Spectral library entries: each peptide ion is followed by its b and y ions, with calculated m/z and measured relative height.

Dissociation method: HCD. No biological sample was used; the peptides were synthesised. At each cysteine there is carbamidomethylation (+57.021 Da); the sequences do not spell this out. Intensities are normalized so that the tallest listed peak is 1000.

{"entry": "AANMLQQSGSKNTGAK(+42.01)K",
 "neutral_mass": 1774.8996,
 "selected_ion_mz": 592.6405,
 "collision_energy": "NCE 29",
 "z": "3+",
 "masses": [143.081, 147.113, 257.124, 317.218, 388.165, 445.277, 510.278, 546.325, 574.307, 638.336, 694.878, 760.398, 817.420, 1019.548],
 "heights": [380, 280, 560, 100, 90, 60, 110, 90, 250, 440, 1000, 450, 480, 70],
 "ann": ["b(2)", "y(1)", "b(3)", "y(2)", "b(4)", "y(4)", "y(10) 2+", "y(5)", "y(11) 2+", "y(12) 2+", "y(13) 2+", "y(14) 2+", "y(15) 2+", "y(10)"]}

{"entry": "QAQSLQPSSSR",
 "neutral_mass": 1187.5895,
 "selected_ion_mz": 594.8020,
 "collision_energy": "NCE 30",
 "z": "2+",
 "masses": [175.119, 200.103, 328.162, 415.194, 436.215, 528.278, 533.268, 661.326, 774.410, 861.442, 989.501, 1060.538],
 "heights": [42, 113, 85, 28, 28, 28, 1000, 380, 169, 324, 253, 42],
 "ann": ["y(1)", "b(2)", "b(3)", "b(4)", "y(4)", "b(5)", "y(5)", "y(6)", "y(7)", "y(8)", "y(9)", "y(10)"]}

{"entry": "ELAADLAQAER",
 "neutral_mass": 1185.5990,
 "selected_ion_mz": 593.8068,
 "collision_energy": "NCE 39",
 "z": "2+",
 "masses": [175.119, 243.134, 304.162, 314.171, 375.199, 503.257, 574.294, 687.378, 802.405, 873.442, 944.480],
 "heights": [1000, 250, 50, 50, 110, 100, 350, 390, 330, 210, 290],
 "ann": ["y(1)", "b(2)", "y(2)", "b(3)", "y(3)", "y(4)", "y(5)", "y(6)", "y(7)", "y(8)", "y(9)"]}

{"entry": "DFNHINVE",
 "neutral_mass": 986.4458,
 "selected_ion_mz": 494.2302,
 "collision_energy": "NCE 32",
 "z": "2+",
 "masses": [148.060, 247.129, 263.103, 371.169, 514.204, 627.289, 741.331, 840.400],
 "heights": [1000, 240, 60, 60, 600, 540, 990, 120],
 "ann": ["y(1)", "y(2)", "b(2)", "b(6) 2+", "b(4)", "b(5)", "b(6)", "b(7)"]}

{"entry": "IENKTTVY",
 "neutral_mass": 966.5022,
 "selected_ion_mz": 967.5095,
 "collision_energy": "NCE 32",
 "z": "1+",
 "masses": [281.150, 357.177, 485.272, 586.320, 611.340, 687.367, 725.383, 786.436],
 "heights": [40, 450, 520, 1000, 180, 410, 150, 490],
 "ann": ["y(2)", "b(3)", "b(4)", "b(5)", "y(5)", "b(6)", "y(6)", "b(7)"]}

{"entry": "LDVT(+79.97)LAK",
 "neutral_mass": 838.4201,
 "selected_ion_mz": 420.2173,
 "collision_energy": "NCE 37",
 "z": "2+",
 "masses": [147.113, 218.150, 229.118, 331.234, 726.343],
 "heights": [1000, 930, 440, 570, 100],
 "ann": ["y(1)", "y(2)", "b(2)", "y(3)", "y(6)"]}

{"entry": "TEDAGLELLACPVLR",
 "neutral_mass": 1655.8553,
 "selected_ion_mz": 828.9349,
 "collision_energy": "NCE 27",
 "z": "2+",
 "masses": [175.119, 231.098, 288.203, 346.124, 417.162, 474.183, 484.324, 587.267, 644.355, 715.392, 716.310, 828.476, 941.560, 1013.515, 1070.603, 1173.546, 1183.687, 1240.708, 1311.745, 1369.667, 1426.772],
 "heights": [70, 100, 40, 200, 80, 100, 310, 130, 490, 880, 80, 1000, 560, 60, 660, 30, 140, 280, 70, 10, 100],
 "ann": ["y(1)", "b(2)", "y(2)", "b(3)", "b(4)", "b(5)", "y(4)", "b(6)", "y(5)", "y(6)", "b(7)", "y(7)", "y(8)", "b(10)", "y(9)", "b(11)", "y(10)", "y(11)", "y(12)", "b(13)", "y(13)"]}